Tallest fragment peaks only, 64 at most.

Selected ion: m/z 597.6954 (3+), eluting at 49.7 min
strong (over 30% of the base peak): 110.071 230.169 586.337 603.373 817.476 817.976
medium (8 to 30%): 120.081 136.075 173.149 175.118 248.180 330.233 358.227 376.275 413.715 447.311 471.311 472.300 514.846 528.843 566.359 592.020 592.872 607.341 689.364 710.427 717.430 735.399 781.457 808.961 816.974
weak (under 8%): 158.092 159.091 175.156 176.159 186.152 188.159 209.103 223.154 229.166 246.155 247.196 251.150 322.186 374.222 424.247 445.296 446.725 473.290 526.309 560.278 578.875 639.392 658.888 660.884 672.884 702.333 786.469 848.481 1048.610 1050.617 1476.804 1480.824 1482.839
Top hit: (tmt)-QIDK(tmt)IQC(cam)AK(tmt)
Conf.: 0.99
Close rivals: none close
Modifications: a TMT 6/10/11-plex tag on the N-terminus, a TMT 6/10/11-plex tag on K4, carbamidomethylation on C7 and a TMT 6/10/11-plex tag on K9; Chemical formula: C70[13C]12H142N17[15N]3O21S; Error: -2.7 ppm; Intensity explained: 41%; Bonds covered: 8 of 8; Observed mass: 1790.064 Da; Stretches of unproven order: none
Explained peaks: 230.169 [cleaved tag], 330.233 [a1], 358.227 [b1], 376.275 [y1], 447.311 [y2], 471.311 [b2], 472.300 [b4(2+)], 528.843 [b5(2+)], 586.337 [b3], 592.020 [parent-NH3(3+)], 592.872 [b6(2+)], 603.373 [y6(2+)], 607.341 [y3], 660.884 [y7(2+)], 672.884 [b7(2+)], 717.430 [y8(2+)], 735.399 [y4], 848.481 [y5]

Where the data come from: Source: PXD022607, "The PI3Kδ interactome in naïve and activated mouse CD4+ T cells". Organism(s): Mus musculus. Sample conditions: material: CD4+ T cell blasts; extract: streptavidin affinity purification; mixed: p110δ-AviTag vs control pull-down, unstimulated vs TCR-stimulated. Digestion enzyme: trypsin. MS instrument: Q Exactive Plus | fragmentation: HCD.